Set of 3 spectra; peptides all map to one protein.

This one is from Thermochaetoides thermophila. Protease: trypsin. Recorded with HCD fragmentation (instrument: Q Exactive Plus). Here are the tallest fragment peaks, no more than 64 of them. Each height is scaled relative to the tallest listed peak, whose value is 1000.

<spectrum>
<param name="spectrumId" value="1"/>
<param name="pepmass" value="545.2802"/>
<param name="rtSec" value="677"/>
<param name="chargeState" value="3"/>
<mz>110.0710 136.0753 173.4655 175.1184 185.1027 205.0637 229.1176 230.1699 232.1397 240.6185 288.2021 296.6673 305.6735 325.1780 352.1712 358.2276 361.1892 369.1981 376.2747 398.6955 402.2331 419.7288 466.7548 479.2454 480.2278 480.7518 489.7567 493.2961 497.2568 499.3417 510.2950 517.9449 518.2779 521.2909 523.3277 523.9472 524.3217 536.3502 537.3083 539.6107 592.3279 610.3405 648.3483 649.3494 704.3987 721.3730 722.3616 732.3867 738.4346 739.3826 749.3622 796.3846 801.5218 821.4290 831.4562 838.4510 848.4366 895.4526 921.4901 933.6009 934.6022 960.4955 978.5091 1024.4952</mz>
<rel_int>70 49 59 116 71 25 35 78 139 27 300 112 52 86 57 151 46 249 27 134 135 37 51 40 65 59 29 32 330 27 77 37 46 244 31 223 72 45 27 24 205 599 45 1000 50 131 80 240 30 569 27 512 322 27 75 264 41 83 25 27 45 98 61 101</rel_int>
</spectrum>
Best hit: [+229.1629]-QYAGM[+15.9949]VELQHGR - almost certain
Ion assignments:
- H immonium, 110.0710
- Y immonium, 136.0753
- y1, 175.1184
- y3²⁺, 185.1027
- internal-GM[+15.9949], 205.0637
- internal-VE, 229.1176
- cleaved tag, 230.1699
- y2, 232.1397
- y4-NH3²⁺, 240.6185
- y5²⁺, 305.6735
- y3-NH3, 352.1712
- b1, 358.2276
- y6-H2O²⁺, 361.1892
- y3, 369.1981
- y7²⁺, 419.7288
- y4-H2O, 479.2454
- y4-NH3, 480.2278
- a2, 493.2961
- y4, 497.2568
- b2, 521.2909
- p-CH4SO³⁺, 523.9472
- p-NH3³⁺, 539.6107
- b3, 592.3279
- y5, 610.3405
- b4, 649.3494
- y6-H2O, 721.3730
- y6-NH3, 722.3616
- b5-CH4SO, 732.3867
- y6, 739.3826
- b5, 796.3846
- y7-NH3, 821.4290
- b6-CH4SO, 831.4562
- y7, 838.4510
- b6, 895.4526
- y8-CH4SO, 921.4901
- b7-CH4SO, 960.4955
- y9-CH4SO, 978.5091
- b7, 1024.4952

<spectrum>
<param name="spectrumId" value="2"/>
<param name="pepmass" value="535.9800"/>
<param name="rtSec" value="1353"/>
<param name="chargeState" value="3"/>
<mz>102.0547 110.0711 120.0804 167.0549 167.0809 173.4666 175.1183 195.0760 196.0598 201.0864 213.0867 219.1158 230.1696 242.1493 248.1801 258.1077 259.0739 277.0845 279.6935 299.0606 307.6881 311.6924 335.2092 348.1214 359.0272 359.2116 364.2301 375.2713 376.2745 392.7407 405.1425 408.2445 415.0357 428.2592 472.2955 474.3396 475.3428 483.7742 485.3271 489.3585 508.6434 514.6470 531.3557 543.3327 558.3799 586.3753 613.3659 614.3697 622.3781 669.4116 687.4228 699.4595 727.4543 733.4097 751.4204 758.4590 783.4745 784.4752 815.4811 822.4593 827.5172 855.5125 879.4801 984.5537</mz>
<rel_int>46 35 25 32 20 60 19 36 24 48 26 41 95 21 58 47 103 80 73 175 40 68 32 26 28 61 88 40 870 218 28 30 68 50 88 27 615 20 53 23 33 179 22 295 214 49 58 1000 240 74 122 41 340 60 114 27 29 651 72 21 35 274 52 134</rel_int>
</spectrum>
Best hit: [+229.1629]-ELAALGAEM[+15.9949]VK[+229.1629] - almost certain
Ion assignments:
- E immonium, 102.0547
- internal-AE, 201.0864
- cleaved tag, 230.1696
- internal-ALG, 242.1493
- internal-GAE, 258.1077
- internal-EM[+15.9949]-H2O, 259.0739
- internal-EM[+15.9949], 277.0845
- y3-CH4SO²⁺, 279.6935
- y3²⁺, 311.6924
- internal-AEM[+15.9949], 348.1214
- b1, 359.2116
- y1, 376.2745
- internal-GAEM[+15.9949], 405.1425
- b2, 472.2955
- y2, 475.3428
- p-CH4SO³⁺, 514.6470
- b3, 543.3327
- y3-CH4SO, 558.3799
- a4, 586.3753
- b4, 614.3697
- y3, 622.3781
- y4-CH4SO, 687.4228
- a5, 699.4595
- b5, 727.4543
- y4-H2O, 733.4097
- y4, 751.4204
- y5-CH4SO, 758.4590
- b6, 784.4752
- y6-CH4SO, 815.4811
- y5, 822.4593
- a7, 827.5172
- b7, 855.5125
- y6, 879.4801
- b8, 984.5537

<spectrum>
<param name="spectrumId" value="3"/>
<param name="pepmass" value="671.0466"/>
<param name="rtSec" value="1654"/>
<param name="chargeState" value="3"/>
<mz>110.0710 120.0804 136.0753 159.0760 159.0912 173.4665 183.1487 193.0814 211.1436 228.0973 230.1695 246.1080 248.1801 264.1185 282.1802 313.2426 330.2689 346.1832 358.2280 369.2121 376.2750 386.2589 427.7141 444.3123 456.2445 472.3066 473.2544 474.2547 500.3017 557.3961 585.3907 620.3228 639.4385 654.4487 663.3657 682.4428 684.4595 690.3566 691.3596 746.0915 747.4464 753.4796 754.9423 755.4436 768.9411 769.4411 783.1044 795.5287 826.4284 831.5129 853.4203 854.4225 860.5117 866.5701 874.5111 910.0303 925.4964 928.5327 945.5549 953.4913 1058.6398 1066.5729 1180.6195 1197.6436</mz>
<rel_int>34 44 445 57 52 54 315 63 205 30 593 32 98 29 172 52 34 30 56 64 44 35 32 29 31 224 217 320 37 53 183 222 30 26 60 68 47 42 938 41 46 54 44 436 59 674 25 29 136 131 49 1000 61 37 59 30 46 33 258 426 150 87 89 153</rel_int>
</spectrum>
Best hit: [+229.1629]-QDFAYVLNK[+229.1629]PIASS - almost certain
Ion assignments:
- F immonium, 120.0804
- Y immonium, 136.0753
- internal-AS, 159.0760
- internal-PI-CO, 183.1487
- y2, 193.0814
- internal-PI, 211.1436
- cleaved tag, 230.1695
- y3-H2O, 246.1080
- y3, 264.1185
- internal-PIA, 282.1802
- b1, 358.2280
- internal-PIAS, 369.2121
- internal-NK[+229.1629]-CO, 444.3123
- y5-H2O, 456.2445
- internal-NK[+229.1629], 472.3066
- b2, 473.2544
- y5, 474.2547
- internal-LNK[+229.1629], 585.3907
- b3, 620.3228
- internal-K[+229.1629]PIA, 639.4385
- a4, 663.3657
- internal-LNK[+229.1629]P, 682.4428
- internal-VLNK[+229.1629], 684.4595
- b4, 691.3596
- b9²⁺, 769.4411
- a5, 826.4284
- y6, 831.5129
- b5, 854.4225
- b11²⁺, 874.5111
- b12²⁺, 910.0303
- a6, 925.4964
- y7-NH3, 928.5327
- y7, 945.5549
- b6, 953.4913
- y8, 1058.6398
- b7, 1066.5729
- b8, 1180.6195

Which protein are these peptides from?
NmrA-like domain-containing protein (CTHT_0072310, G0SFV9, Chaetomium thermophilum).

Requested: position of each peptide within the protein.
ELAALGAEMVK (52-62), QYAGMVELQHGR (109-120), QDFAYVLNKPIASS (343-356).

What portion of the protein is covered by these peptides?
Coverage by residue: 37 of 356 (10%).